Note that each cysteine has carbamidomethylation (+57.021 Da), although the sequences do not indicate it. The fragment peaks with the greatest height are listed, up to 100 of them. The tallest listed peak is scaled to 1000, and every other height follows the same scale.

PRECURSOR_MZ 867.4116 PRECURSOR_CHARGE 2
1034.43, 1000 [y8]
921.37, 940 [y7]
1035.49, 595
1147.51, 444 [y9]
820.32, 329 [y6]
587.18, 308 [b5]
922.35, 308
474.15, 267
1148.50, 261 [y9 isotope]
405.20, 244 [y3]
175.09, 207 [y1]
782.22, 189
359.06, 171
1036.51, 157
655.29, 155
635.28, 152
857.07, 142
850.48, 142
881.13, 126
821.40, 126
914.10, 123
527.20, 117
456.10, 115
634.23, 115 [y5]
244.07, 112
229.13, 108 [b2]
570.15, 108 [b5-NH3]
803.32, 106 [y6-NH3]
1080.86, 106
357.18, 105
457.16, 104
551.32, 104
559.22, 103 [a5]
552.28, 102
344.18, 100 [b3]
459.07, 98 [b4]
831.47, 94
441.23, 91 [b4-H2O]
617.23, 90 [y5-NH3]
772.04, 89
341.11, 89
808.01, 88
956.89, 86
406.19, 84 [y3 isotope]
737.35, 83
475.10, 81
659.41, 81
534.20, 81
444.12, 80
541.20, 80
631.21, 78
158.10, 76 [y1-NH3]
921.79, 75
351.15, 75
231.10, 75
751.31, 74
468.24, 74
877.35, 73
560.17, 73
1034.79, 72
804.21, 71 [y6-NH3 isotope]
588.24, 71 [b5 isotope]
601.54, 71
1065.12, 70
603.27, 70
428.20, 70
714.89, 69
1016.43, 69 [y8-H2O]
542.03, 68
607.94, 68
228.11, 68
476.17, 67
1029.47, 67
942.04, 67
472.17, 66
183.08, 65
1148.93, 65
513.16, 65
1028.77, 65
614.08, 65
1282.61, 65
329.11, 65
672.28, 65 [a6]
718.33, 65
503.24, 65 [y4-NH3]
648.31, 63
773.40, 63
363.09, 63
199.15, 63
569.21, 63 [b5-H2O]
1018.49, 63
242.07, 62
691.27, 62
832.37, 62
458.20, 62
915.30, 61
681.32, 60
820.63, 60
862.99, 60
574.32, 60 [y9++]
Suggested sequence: IDDDQIITWNDMVR (confidence 99%)
PTMs: none
Formula: C74H116N20O26S
Mass error: -0.2 ppm
Intensity explained: 42%
Backbone bonds with an ion: 10 of 13
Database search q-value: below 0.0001
Species: Trichodesmium erythraeum
Order taken from the database: I1-D2, N10-D11, M12-V13

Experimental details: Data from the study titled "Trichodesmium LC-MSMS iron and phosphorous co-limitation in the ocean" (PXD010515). Species: Trichodesmium erythraeum IMS101. Trichodesmium erythraeum IMS101 was grown under replete, iron-limited, phosphorus-limited and Fe/P co-limited conditions. Cell lines had been selected under 380 or 750 ppm CO2 for about 7 years. The study compares label-free proteomes across nutrient and CO2 treatments with three biological replicates each. enzyme=trypsin. The instrument in this experiment was Orbitrap Fusion. Fragment tolerance: 0.5 m/z.